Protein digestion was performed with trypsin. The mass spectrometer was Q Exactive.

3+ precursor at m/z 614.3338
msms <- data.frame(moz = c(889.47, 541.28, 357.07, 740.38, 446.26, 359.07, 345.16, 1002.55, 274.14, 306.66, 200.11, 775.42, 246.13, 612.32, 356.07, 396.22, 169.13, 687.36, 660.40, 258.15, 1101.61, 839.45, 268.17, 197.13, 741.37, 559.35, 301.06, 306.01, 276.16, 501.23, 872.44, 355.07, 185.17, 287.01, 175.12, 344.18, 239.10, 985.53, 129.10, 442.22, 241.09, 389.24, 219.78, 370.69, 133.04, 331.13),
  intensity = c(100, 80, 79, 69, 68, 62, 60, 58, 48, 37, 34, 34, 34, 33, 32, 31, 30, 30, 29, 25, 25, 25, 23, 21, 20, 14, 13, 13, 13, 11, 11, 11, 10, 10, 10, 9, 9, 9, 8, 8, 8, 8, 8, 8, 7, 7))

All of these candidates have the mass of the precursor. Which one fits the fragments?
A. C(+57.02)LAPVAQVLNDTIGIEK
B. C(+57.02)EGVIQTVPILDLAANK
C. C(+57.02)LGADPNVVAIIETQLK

Candidate A. b and y ions matched in the spectrum: 15 for A, 0 for B and 0 for C.

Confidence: 0.99
Explained peaks:
129.10: y1-H2O
133.04: a1
197.13: internal PV
246.13: a2
258.15: y2-H2O
268.17: internal APV
276.16: y2
331.13: internal NDT
345.16: b3
389.24: y3
396.22: internal PVAQ
442.22: b4
446.26: y4
541.28: b5
559.35: y5
612.32: b6
660.40: y6
740.38: b7
775.42: y7
839.45: b8
872.44: y8-NH3
889.47: y8
985.53: y9-NH3
1002.55: y9
1101.61: y10